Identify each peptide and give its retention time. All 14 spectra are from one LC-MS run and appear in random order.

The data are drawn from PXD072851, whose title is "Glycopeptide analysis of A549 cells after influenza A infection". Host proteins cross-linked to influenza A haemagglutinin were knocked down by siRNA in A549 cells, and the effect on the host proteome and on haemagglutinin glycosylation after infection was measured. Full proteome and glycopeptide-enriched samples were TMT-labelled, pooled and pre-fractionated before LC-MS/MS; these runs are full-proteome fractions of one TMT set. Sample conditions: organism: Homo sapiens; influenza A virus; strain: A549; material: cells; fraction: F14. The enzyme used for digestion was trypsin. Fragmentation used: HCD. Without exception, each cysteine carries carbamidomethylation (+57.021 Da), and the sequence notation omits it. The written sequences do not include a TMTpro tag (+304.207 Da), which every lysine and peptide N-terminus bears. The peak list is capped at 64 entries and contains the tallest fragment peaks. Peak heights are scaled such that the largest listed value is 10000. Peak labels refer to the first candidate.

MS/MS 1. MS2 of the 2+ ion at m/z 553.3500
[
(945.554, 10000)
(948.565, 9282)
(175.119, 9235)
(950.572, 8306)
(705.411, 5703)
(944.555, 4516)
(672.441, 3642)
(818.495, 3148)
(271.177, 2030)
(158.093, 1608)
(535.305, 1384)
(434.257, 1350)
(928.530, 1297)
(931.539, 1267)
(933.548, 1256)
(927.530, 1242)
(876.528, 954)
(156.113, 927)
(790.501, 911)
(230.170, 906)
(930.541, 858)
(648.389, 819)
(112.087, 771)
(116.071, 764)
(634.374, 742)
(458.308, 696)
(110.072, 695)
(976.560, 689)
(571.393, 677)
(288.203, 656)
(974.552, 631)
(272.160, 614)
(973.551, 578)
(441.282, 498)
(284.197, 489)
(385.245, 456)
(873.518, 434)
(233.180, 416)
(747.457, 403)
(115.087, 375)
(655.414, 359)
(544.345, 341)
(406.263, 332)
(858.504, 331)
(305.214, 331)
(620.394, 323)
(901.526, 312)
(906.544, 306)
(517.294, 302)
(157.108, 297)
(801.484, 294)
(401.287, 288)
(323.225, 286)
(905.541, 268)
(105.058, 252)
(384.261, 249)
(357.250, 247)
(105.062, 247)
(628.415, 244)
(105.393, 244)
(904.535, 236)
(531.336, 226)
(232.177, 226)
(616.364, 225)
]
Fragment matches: 175.119 y1+; 288.203 y2+; 401.287 y3+; 458.308 y4+; 571.393 y5+; 672.441 y6+; 434.257 b1+; 535.305 b2+; 648.389 b3+; 705.411 b4+; 818.495 b5+; 157.108 y1-H2O+; 158.093 y1-NH3+; 271.177 y2-NH3+; 384.261 y3-NH3+; 441.282 y4-NH3+; 655.414 y6-NH3+; 517.294 b2-H2O+; 406.263 a1+; 620.394 a3+; 790.501 a5+; 544.345 precursor-H2O++; 272.160 TLG internal; 284.197 LGL internal; 385.245 TLGL internal; 112.087 imm(R-NH3); 305.214 tag ion
Ranking:
1) ETLGLLR - 99%
tR = 62.2 min

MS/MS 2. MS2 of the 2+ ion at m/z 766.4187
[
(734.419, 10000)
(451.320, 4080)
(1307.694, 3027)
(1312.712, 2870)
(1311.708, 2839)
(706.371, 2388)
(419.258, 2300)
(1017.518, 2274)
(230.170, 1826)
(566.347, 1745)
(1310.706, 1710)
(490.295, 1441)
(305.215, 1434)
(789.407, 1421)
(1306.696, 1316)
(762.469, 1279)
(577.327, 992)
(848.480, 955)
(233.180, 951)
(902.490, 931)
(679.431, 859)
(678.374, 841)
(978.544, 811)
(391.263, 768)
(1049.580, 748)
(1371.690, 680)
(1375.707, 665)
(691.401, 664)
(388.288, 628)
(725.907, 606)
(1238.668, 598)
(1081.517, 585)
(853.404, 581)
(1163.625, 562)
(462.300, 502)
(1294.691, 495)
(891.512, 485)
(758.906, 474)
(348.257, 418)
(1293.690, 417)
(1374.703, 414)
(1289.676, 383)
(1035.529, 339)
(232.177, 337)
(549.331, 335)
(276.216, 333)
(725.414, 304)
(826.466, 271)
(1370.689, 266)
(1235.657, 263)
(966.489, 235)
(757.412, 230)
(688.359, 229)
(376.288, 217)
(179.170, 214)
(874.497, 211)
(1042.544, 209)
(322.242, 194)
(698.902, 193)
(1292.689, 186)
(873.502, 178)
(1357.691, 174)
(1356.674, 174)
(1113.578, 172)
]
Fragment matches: 451.320 y1+; 566.347 y2+; 679.431 y3+; 826.466 y4+; 1042.544 y6+; 1113.578 y7+; 419.258 b1+; 490.295 b2+; 577.327 b3+; 706.371 b4+; 853.404 b5+; 966.489 b6+; 1081.517 b7+; 762.469 y4-CH4SO+; 891.512 y5-CH4SO+; 978.544 y6-CH4SO+; 1049.580 y7-CH4SO+; 688.359 b4-H2O+; 789.407 b5-CH4SO+; 902.490 b6-CH4SO+; 1017.518 b7-CH4SO+; 391.263 a1+; 462.300 a2+; 549.331 a3+; 678.374 a4+; 734.419 precursor-CH4SO++; 757.412 precursor-H2O++; 305.215 tag ion
Ranking:
1) NASEM(+15.99)IDK - 99%
tR = 30.1 min

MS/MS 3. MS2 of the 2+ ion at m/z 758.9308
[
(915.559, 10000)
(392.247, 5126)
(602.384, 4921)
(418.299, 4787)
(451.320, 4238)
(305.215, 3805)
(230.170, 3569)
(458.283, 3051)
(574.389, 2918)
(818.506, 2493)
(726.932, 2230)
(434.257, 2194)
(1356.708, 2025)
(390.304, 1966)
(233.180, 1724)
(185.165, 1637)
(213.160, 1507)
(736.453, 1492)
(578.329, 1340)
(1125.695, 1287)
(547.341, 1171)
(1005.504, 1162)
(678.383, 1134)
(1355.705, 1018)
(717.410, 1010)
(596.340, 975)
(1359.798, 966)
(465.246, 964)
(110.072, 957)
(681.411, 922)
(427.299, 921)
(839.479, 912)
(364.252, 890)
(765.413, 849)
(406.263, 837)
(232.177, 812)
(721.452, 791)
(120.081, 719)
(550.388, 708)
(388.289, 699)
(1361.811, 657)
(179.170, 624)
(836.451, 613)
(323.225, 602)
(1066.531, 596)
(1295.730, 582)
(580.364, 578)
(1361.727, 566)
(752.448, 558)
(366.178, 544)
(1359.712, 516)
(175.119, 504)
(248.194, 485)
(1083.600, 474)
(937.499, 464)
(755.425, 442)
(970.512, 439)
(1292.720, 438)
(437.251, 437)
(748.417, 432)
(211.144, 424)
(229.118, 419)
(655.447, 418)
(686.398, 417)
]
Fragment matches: 451.320 y1+; 580.364 y2+; 681.411 y3+; 752.448 y4+; 839.479 y5+; 970.512 y6+; 1083.600 y7+; 434.257 b1+; 547.341 b2+; 678.383 b3+; 765.413 b4+; 836.451 b5+; 937.499 b6+; 406.263 a1+; 305.215 tag ion
Ranking:
1) ELMSATEK - 99%
tR = 51.4 min

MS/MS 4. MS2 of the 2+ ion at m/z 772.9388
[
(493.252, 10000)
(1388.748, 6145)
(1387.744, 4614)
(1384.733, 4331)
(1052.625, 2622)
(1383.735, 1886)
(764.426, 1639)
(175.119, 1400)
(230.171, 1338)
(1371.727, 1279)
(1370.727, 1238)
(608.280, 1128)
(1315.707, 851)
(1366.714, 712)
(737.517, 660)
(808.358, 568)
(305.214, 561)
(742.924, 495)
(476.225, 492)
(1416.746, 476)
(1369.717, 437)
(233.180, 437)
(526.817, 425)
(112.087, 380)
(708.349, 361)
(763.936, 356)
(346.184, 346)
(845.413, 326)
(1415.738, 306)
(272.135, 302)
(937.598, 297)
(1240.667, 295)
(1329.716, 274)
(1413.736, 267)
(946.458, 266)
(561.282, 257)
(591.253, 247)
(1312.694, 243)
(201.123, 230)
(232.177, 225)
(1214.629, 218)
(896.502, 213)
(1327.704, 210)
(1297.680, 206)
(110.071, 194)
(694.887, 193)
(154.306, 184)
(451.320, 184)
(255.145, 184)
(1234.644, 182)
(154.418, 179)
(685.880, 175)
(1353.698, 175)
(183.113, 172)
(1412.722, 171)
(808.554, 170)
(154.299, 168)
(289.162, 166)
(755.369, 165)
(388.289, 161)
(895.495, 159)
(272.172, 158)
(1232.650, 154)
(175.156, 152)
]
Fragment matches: 175.119 y1+; 289.162 y2+; 346.184 y3+; 493.252 y4+; 608.280 y5+; 808.358 y7+; 737.517 b1+; 808.554 b2+; 937.598 b3+; 1052.625 b4+; 526.817 b4++; 685.880 b7++; 272.135 y2-NH3+; 476.225 y4-NH3+; 591.253 y5-NH3+; 763.936 precursor-H2O++; 764.426 precursor-NH3++; 112.087 imm(R-NH3); 305.214 tag ion
Ranking:
1) KAEDFGNR - 99%
tR = 25.3 min

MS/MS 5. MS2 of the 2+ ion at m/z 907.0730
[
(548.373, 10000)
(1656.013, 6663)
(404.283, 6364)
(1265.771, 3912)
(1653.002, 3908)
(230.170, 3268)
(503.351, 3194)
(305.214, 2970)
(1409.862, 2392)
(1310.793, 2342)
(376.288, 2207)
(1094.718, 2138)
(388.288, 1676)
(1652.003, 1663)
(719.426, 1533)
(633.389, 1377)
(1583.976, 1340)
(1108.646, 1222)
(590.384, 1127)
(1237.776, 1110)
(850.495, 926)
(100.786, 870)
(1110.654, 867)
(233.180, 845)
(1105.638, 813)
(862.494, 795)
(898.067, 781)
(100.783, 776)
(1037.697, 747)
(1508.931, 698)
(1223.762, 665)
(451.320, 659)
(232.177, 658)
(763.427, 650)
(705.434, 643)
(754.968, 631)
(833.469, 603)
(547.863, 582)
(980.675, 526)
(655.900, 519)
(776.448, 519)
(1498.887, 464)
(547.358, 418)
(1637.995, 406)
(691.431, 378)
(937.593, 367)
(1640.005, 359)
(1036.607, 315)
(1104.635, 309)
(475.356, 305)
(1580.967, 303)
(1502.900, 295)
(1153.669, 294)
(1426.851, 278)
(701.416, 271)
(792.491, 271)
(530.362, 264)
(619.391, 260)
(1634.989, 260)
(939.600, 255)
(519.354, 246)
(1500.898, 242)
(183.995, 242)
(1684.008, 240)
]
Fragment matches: 451.320 y1+; 548.373 y2+; 980.675 y3+; 1037.697 y4+; 519.354 y4++; 1094.718 y5+; 547.863 y5++; 1223.762 y6+; 1310.793 y7+; 655.900 y7++; 1409.862 y8+; 705.434 y8++; 404.283 b1+; 503.351 b2+; 590.384 b3+; 719.426 b4+; 776.448 b5+; 833.469 b6+; 1265.771 b7+; 633.389 b7++; 530.362 y2-H2O+; 701.416 b4-H2O+; 376.288 a1+; 475.356 a2+; 691.431 a4+; 1237.776 a7+; 898.067 precursor-H2O++; 305.214 tag ion
Ranking:
1) VVSEGGKPK - 99%
tR = 34.7 min

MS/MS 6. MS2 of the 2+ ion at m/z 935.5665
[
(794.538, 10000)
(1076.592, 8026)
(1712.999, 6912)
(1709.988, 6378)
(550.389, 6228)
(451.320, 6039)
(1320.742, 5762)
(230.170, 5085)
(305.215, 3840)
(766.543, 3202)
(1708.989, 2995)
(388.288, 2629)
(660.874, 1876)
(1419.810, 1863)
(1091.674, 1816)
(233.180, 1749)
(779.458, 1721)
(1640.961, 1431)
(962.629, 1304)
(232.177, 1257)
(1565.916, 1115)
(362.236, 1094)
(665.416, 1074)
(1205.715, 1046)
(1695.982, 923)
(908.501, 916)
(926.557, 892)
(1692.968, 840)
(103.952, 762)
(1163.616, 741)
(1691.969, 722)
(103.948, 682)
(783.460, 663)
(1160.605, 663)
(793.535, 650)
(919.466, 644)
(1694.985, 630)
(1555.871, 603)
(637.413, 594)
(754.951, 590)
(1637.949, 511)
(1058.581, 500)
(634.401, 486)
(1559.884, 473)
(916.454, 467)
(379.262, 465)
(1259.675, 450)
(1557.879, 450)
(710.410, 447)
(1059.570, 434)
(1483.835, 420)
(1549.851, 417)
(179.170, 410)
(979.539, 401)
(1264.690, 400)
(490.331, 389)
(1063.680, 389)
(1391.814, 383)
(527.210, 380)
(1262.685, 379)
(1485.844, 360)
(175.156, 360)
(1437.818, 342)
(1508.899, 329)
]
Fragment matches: 451.320 y1+; 550.389 y2+; 665.416 y3+; 779.458 y4+; 908.501 y5+; 979.539 y6+; 1076.592 y7+; 1508.899 y8+; 754.951 y8++; 362.236 b1+; 794.538 b2+; 962.629 b4+; 1091.674 b5+; 1205.715 b6+; 1320.742 b7+; 660.874 b7++; 1419.810 b8+; 710.410 b8++; 1058.581 y7-H2O+; 1059.570 y7-NH3+; 766.543 a2+; 1063.680 a5+; 1391.814 a8+; 926.557 precursor-H2O++; 527.210 PAEND internal; 305.215 tag ion
Ranking:
1) GKPAENDVK - 99%
tR = 28.8 min

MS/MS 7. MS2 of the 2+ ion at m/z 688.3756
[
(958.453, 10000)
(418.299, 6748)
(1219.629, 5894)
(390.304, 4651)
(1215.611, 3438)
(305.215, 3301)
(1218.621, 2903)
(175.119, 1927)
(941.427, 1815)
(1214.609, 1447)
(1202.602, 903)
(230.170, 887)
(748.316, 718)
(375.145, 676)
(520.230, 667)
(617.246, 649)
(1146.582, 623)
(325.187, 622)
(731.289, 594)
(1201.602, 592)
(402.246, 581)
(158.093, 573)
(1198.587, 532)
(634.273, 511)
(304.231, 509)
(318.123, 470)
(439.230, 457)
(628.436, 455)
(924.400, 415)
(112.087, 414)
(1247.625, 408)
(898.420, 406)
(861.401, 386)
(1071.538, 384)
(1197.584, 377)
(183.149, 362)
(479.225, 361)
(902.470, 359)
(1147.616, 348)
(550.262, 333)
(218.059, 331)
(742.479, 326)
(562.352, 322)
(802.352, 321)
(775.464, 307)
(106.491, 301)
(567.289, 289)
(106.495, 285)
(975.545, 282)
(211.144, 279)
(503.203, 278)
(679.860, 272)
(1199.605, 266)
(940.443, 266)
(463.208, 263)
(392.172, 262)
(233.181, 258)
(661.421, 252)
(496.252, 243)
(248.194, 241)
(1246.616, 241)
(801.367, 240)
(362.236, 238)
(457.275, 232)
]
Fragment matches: 175.119 y1+; 392.172 y3+; 463.208 y4+; 520.230 y5+; 634.273 y6+; 748.316 y7+; 861.401 y8+; 958.453 y9+; 418.299 b1+; 628.436 b3+; 742.479 b4+; 158.093 y1-NH3+; 318.123 y2-NH3+; 375.145 y3-NH3+; 503.203 y5-NH3+; 617.246 y6-NH3+; 731.289 y7-NH3+; 941.427 y9-NH3+; 390.304 a1+; 679.860 precursor-NH3++; 183.149 PL-CO internal; 211.144 PL internal; 218.059 GC internal; 325.187 PLN internal; 439.230 PLNN internal; 496.252 PLNNG internal; 567.289 PLNNGA internal; 112.087 imm(R-NH3); 305.215 tag ion
Ranking:
1) IPLNNGAGCR - 99%
Another precursor seems to contribute: GISVNAEQVR/2 at m/z 688.89, with 402.246 y3+; 562.352 b3+; 661.421 b4+; 775.464 b5+; 902.470 y8+; 975.545 b7+
tR = 39.0 min

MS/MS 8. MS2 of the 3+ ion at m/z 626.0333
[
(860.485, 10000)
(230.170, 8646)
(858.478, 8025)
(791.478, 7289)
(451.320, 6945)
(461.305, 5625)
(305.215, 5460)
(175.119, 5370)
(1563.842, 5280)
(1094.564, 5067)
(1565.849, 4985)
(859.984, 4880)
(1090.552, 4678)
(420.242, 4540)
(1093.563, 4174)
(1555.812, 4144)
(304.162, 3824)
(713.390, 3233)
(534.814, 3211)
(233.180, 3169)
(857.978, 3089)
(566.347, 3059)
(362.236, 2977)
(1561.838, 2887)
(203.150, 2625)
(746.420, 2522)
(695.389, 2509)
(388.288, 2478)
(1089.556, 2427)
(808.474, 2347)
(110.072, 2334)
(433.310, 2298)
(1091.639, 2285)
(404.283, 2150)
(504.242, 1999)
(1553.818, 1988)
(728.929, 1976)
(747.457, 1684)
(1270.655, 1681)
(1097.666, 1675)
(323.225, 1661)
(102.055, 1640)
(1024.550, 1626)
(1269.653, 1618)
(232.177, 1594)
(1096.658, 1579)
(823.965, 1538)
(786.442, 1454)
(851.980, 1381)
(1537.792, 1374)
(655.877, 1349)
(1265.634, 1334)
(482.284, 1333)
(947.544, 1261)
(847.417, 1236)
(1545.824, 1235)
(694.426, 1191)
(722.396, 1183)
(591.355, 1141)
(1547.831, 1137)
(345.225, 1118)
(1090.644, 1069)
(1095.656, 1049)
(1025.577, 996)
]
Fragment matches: 451.320 y1+; 566.347 y2+; 695.389 y3+; 808.474 y4+; 1024.550 y6+; 728.929 y7++; 420.242 b1+; 534.814 b4++; 591.355 b5++; 655.877 b6++; 713.390 b7++; 433.310 y1-H2O+; 102.055 imm(E); 305.215 tag ion
Ranking:
1) DKSELEDK - 99%
tR = 39.7 min

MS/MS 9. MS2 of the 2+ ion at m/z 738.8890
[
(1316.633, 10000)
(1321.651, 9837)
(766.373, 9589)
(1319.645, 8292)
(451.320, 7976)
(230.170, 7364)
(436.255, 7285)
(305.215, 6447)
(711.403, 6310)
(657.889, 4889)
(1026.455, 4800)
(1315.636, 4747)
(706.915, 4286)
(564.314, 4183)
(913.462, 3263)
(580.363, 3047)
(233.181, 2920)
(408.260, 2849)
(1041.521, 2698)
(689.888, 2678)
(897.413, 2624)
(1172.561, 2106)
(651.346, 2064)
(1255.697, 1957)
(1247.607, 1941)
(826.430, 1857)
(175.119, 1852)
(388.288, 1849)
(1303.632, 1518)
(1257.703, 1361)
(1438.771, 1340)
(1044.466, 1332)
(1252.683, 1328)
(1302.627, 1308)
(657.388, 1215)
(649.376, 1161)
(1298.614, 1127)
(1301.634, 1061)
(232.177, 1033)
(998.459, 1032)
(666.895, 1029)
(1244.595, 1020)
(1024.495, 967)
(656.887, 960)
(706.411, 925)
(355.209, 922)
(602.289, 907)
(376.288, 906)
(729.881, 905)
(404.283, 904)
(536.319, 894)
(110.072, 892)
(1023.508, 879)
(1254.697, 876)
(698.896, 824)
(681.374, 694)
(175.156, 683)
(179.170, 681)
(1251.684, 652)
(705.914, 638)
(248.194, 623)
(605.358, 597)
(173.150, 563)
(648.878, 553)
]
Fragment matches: 451.320 y1+; 580.363 y2+; 711.403 y3+; 826.430 y4+; 913.462 y5+; 1041.521 y6+; 436.255 b1+; 564.314 b2+; 651.346 b3+; 766.373 b4+; 897.413 b5+; 1026.455 b6+; 1023.508 y6-H2O+; 1024.495 y6-NH3+; 408.260 a1+; 536.319 a2+; 998.459 a6+; 729.881 precursor-H2O++; 305.215 tag ion
Ranking:
1) MQSDMEK - 99%
tR = 37.8 min

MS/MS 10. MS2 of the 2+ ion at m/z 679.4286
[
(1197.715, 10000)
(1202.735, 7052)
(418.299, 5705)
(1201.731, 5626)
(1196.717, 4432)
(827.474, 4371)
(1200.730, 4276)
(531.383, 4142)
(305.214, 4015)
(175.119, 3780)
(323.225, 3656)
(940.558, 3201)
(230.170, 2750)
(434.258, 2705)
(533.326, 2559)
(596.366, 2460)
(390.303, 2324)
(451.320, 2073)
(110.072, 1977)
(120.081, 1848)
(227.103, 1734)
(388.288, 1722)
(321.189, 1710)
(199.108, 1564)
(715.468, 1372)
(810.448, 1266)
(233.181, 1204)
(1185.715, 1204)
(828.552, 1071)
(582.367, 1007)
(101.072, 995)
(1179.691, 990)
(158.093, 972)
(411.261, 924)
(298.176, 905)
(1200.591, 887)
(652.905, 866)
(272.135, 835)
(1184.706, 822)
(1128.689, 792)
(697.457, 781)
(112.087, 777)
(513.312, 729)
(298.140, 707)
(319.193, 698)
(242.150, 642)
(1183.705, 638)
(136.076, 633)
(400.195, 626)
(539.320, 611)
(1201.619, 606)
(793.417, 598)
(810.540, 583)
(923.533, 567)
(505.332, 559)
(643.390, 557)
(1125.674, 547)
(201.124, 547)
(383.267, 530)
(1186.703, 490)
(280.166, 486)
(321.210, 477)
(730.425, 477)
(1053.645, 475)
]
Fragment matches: 175.119 y1+; 643.390 y5+; 730.425 y6+; 827.474 y7+; 940.558 y8+; 418.299 b1+; 531.383 b2+; 715.468 b4+; 828.552 b5+; 158.093 y1-NH3+; 272.135 y2-NH3+; 400.195 y3-NH3+; 810.448 y7-NH3+; 923.533 y8-NH3+; 697.457 b4-H2O+; 810.540 b5-H2O+; 390.303 a1+; 280.166 LPS-H2O internal; 298.176 LPS internal; 411.261 LPSL internal; 539.320 PSLLQ internal; 101.072 imm(Q); 112.087 imm(R-NH3); 305.214 tag ion
Ranking:
1) ILPSLLQNR - 99%
tR = 93.2 min

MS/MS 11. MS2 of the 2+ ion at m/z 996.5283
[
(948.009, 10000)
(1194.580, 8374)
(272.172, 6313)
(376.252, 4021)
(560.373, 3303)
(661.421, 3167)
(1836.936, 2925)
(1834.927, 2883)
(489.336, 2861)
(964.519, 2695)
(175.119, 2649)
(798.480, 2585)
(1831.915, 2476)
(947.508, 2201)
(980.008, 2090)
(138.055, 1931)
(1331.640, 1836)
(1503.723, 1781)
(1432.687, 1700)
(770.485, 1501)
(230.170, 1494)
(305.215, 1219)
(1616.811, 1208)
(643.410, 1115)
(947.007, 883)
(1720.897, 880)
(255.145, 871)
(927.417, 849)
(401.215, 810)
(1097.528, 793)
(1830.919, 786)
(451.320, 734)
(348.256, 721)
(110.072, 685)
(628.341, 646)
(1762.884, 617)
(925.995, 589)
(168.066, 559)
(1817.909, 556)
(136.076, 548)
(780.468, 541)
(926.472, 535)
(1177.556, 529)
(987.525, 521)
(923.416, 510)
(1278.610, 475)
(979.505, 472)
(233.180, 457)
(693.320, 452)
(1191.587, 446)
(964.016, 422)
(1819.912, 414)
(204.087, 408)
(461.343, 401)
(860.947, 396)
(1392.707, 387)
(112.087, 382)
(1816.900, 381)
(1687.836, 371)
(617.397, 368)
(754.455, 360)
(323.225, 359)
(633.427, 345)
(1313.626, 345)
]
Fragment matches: 175.119 y1+; 272.172 y2+; 401.215 y3+; 693.320 y5+; 927.417 y7+; 1097.528 y9+; 1194.580 y10+; 1331.640 y11+; 1432.687 y12+; 1503.723 y13+; 1616.811 y14+; 376.252 b1+; 489.336 b2+; 560.373 b3+; 661.421 b4+; 798.480 b5+; 1720.897 b13+; 860.947 b13++; 255.145 y2-NH3+; 1177.556 y10-NH3+; 1313.626 y11-H2O+; 643.410 b4-H2O+; 780.468 b5-H2O+; 348.256 a1+; 461.343 a2+; 633.427 a4+; 770.485 a5+; 987.525 precursor-H2O++; 110.072 imm(H); 112.087 imm(R-NH3); 136.076 imm(Y); 305.215 tag ion
Ranking:
1) ALATHPGISFYEEPR - 99%
tR = 65.8 min

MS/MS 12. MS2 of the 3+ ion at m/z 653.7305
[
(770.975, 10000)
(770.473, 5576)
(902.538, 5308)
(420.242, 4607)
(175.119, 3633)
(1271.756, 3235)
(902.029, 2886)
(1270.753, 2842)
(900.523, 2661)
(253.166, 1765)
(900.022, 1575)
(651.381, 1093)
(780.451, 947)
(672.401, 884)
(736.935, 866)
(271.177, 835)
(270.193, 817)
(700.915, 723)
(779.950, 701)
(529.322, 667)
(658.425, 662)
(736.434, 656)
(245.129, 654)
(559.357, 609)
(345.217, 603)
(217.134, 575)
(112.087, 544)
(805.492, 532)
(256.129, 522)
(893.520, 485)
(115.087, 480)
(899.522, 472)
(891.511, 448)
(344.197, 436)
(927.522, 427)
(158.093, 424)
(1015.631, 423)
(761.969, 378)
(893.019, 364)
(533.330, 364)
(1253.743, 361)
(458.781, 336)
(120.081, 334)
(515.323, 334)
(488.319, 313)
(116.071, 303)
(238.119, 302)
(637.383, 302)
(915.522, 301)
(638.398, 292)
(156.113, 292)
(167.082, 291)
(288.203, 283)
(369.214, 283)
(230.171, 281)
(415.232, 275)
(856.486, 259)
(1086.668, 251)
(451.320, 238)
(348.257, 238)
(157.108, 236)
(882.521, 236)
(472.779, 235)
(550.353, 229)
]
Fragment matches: 175.119 y1+; 288.203 y2+; 488.319 y4+; 559.357 y5+; 658.425 y6+; 805.492 y7+; 1015.631 y9+; 1086.668 y10+; 1270.753 y12+; 770.473 y14++; 420.242 b1+; 533.330 b2+; 345.217 b3++; 472.779 b6++; 529.322 b7++; 651.381 b9++; 700.915 b10++; 736.434 b11++; 779.950 b12++; 157.108 y1-H2O+; 158.093 y1-NH3+; 270.193 y2-H2O+; 271.177 y2-NH3+; 672.401 b3-NH3+; 856.486 b5-NH3+; 927.522 b6-NH3+; 217.134 PF-CO internal; 238.119 PSA-H2O internal; 245.129 PF internal; 256.129 PSA internal; 344.197 PFV internal; 369.214 PSAL internal; 415.232 PFVA internal; 112.087 imm(R-NH3); 120.081 imm(F); 736.935 b11++ 13C; 770.975 y14++ 13C; 780.451 b12++ 13C; 1271.756 y12+ 13C
Ranking:
1) DLRPSALPFVASLIR - 99%
tR = 113.8 min

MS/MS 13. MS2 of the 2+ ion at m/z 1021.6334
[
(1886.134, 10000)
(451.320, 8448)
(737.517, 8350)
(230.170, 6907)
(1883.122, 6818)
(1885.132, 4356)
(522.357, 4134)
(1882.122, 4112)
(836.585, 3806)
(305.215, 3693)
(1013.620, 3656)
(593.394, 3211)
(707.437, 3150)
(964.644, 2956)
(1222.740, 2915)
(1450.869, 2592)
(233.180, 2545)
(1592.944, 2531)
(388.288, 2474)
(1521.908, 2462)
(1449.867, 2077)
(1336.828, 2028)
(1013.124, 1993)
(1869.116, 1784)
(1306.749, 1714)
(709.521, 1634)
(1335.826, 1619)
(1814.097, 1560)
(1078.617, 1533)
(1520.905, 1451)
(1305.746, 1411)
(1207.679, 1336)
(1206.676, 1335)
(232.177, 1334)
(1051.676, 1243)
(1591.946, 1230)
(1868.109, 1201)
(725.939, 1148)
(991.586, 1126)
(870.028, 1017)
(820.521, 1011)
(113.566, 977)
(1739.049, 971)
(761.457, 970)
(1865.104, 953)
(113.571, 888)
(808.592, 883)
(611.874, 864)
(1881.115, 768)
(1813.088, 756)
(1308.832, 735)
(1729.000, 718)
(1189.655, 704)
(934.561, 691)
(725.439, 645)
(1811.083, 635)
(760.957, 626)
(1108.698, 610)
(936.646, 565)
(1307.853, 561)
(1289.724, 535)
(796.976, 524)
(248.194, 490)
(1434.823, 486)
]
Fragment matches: 451.320 y1+; 522.357 y2+; 593.394 y3+; 707.437 y4+; 820.521 y5+; 934.561 y6+; 991.586 y7+; 1078.617 y8+; 1206.676 y9+; 1305.746 y10+; 737.517 b1+; 836.585 b2+; 964.644 b3+; 1051.676 b4+; 1108.698 b5+; 1222.740 b6+; 611.874 b6++; 1335.826 b7+; 1449.867 b8+; 725.439 b8++; 1520.905 b9+; 760.957 b9++; 1591.946 b10+; 1189.655 y9-NH3+; 709.521 a1+; 808.592 a2+; 936.646 a3+; 1013.124 precursor-NH3++; 305.215 tag ion; 761.457 b9++ 13C; 1013.620 precursor-NH3++ 13C; 1207.679 y9+ 13C; 1306.749 y10+ 13C; 1336.828 b7+ 13C; 1450.869 b8+ 13C; 1521.908 b9+ 13C
Ranking:
1) KVQSGNINAAK - 99%
tR = 33.6 min

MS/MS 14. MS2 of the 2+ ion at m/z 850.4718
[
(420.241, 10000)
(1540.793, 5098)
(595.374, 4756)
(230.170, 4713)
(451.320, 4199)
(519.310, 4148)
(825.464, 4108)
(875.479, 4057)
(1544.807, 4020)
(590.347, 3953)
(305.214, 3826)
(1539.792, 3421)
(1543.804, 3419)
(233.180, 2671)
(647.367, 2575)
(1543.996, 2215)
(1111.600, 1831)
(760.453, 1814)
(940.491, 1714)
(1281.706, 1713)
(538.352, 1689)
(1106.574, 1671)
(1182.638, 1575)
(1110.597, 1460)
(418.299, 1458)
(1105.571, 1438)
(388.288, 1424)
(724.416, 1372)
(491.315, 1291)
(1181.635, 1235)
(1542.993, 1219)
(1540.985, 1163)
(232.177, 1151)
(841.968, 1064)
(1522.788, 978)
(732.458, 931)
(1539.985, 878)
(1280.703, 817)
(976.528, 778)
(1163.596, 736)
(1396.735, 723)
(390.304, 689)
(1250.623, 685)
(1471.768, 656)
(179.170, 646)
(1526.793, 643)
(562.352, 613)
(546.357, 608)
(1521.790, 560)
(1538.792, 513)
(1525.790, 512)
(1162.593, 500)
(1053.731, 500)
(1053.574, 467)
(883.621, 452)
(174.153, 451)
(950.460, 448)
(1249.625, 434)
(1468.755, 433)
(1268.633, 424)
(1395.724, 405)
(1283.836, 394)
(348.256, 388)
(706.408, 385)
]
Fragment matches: 451.320 y1+; 538.352 y2+; 595.374 y3+; 724.416 y4+; 825.464 y5+; 940.491 y6+; 1053.574 y7+; 1110.597 y8+; 1181.635 y9+; 1280.703 y10+; 420.241 b1+; 519.310 b2+; 590.347 b3+; 647.367 b4+; 760.453 b5+; 875.479 b6+; 976.528 b7+; 1105.571 b8+; 1162.593 b9+; 1249.625 b10+; 706.408 y4-H2O+; 491.315 a2+; 562.352 a3+; 732.458 a5+; 305.214 tag ion; 1106.574 b8+ 13C; 1111.600 y8+ 13C; 1182.638 y9+ 13C
Ranking:
1) DVAGLDTEGSK - 99%
tR = 48.2 min